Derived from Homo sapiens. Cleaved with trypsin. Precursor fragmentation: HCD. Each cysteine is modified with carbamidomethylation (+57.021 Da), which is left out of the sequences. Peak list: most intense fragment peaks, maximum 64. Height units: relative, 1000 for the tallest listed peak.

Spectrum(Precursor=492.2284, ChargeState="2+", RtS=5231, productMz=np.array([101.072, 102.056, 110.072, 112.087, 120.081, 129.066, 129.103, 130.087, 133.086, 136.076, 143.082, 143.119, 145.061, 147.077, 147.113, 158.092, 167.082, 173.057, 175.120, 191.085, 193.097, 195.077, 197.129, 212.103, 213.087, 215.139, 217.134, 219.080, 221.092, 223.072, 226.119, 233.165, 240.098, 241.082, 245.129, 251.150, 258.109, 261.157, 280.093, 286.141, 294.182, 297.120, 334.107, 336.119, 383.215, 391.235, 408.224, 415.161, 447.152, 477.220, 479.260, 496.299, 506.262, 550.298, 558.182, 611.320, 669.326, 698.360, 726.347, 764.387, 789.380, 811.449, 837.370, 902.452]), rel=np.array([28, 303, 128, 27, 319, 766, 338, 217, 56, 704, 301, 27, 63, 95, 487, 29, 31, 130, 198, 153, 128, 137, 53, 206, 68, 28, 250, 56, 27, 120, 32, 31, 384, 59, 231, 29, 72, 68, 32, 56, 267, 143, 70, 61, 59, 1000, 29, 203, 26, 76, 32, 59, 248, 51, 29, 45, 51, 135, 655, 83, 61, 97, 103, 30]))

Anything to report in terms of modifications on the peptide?
No, none.

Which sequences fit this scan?
EQGYDPFK, probability 0.99

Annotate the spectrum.
- immonium Q, 101.072
- a1, 102.056
- immonium F, 120.081
- y1-H2O, 129.103
- y1-NH3, 130.087
- immonium Y, 136.076
- y1, 147.113
- int GY-CO, 193.097
- int DP, 213.087
- int PF-CO, 217.134
- int GY, 221.092
- b2-H2O, 240.098
- b2-NH3, 241.082
- int PF, 245.129
- b2, 258.109
- y2, 294.182
- b3-H2O, 297.120
- int GYD, 336.119
- y3, 391.235
- y4, 506.262
- y5, 669.326
- y6, 726.347